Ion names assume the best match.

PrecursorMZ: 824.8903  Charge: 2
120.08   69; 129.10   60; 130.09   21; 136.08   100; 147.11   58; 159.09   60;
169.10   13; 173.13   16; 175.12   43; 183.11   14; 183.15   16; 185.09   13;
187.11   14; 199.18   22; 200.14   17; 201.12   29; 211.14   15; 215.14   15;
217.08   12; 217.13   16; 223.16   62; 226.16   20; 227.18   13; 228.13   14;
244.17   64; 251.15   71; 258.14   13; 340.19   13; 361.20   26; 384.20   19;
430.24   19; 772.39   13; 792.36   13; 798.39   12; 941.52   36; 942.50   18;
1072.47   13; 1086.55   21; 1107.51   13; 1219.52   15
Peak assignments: [(136.08, "immonium Y"), (251.15, "b2"), (120.08, "immonium F"), (244.17, "y2"), (223.16, "a2"), (129.10, "y1-H2O"), (159.09, "immonium W"), (147.11, "y1"), (361.20, "b3-H2O"), (130.09, "y1-NH3"), (226.16, "y2-H2O"), (430.24, "y3"), (1107.51, "y9"), (1072.47, "b9"), (798.39, "b7")]
Possible identities:
1. HLQYANAC(cam)NFWPK, probability 99%
Mods: carbamidomethylation on C8 | Chemical formula: C76H105N21O19S | Calculated mass: 1647.7616 Da | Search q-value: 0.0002 | Observed mass: 1647.766 Da | Residues the ladder does not order: H1-L2, Q3-Y4, A5-A7, C8-N9

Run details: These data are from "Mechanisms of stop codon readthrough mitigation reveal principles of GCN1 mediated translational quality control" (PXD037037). Organisms in this study: Caenorhabditis elegans and Homo sapiens. Protease: trypsin. For these measurements the instrument was Q Exactive HF and fragmentation was done by HCD.